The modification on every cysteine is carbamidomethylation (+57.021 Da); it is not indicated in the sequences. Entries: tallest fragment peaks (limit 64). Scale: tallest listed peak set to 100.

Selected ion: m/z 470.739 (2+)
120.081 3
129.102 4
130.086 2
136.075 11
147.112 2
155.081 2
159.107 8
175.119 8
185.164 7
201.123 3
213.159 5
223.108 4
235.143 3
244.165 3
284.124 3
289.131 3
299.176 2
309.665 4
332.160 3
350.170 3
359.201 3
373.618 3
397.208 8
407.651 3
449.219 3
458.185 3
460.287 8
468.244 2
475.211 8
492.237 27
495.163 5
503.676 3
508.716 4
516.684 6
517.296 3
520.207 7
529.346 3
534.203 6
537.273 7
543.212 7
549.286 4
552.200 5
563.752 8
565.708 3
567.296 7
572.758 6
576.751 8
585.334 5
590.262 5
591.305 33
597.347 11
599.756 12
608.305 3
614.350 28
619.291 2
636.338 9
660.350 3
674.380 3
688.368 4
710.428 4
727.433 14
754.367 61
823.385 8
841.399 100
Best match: VSYVWMR
Confidence: 0.99
Mods: none
Calculated mass: 939.4637 Da
Share of listed intensity explained: 49%
Cleavages seen: 5 of 6
Source protein: Amine oxidase domain-containing protein (PPAR00522_LOCUS11308, A0A7S0UXR5)
Fragment annotation:
* 136.075 = imm Y
* 175.119 = y1
* 289.131 = y2-17
* 332.160 = b3-18
* 350.170 = b3
* 449.219 = YVW internal
* 475.211 = y3-17
* 492.237 = y3
* 591.305 = y4
* 754.367 = y5
* 823.385 = y6-18
* 841.399 = y6

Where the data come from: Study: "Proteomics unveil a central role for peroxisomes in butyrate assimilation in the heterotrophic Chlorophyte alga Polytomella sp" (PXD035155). Biological source: Polytomella sp. SAG 198.80. The study asks which metabolic pathways let the non-photosynthetic green alga Polytomella sp. assimilate butyrate, a volatile fatty acid found in dark fermentation effluents. Cells were grown on acetate or butyrate at 1 gC/L, sampled in exponential phase and compared by label-free quantitative proteomics, with three biological replicates per carbon source. Recorded for this sample: strain: SAG 198.80; material: cells; medium: HBP medium with butyrate (1 gC/L); time: exponential growth phase. Digestion of the proteins employed trypsin. Analysis was carried out on Q Exactive HF.